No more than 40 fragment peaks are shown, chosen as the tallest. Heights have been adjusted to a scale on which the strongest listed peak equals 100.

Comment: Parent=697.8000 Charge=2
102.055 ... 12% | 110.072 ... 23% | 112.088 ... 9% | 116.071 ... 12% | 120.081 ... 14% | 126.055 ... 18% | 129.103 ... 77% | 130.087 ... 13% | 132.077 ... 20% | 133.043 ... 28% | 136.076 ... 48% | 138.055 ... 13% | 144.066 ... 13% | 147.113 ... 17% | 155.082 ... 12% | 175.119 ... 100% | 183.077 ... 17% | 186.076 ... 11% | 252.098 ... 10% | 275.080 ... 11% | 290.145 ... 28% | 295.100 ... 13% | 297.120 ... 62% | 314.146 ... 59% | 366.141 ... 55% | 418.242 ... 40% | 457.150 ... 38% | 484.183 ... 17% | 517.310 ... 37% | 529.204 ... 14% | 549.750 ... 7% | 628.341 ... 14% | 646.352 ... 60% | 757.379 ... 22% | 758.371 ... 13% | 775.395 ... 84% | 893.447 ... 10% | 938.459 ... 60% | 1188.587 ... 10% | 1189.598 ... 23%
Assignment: [Gln->pyro-Glu]-QANC[Carbamidomethyl]YEEVKDR
Confidence: high, 90%
PTMs: cyclisation to pyroglutamate on the N-terminus and carbamidomethylation on C4 | Error: -5.6 ppm | Share of listed intensity explained: 61% | Protein: Cofilin-1 (CFL1, P23528) | Position in protein: 136-146 | Protein's organism: Homo sapiens | Residues whose order the peaks leave open: Q1-A2
Marked peaks:
102.06 → immonium E
112.09 → immonium R-NH3
133.04 → immonium C(cam)
136.08 → immonium Y
155.08 → a2
175.12 → y1
183.08 → b2
275.08 → internal NC[Carbamidomethyl]
290.15 → y2
297.12 → b3
418.24 → y3
457.15 → b4
517.31 → y4
549.75 → y8 2+
628.34 → y5-H2O
646.35 → y5
757.38 → y6-H2O
758.37 → y6-NH3
775.40 → y6
938.46 → y7

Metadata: Source organism: Homo sapiens. The sample: material: peripheral blood mononuclear cells; treatment: inflammatory stimulation; extract: cytoplasmic protein fraction; method: Q Exactive, shotgun LC-MS/MS. Precursors were fragmented using HCD.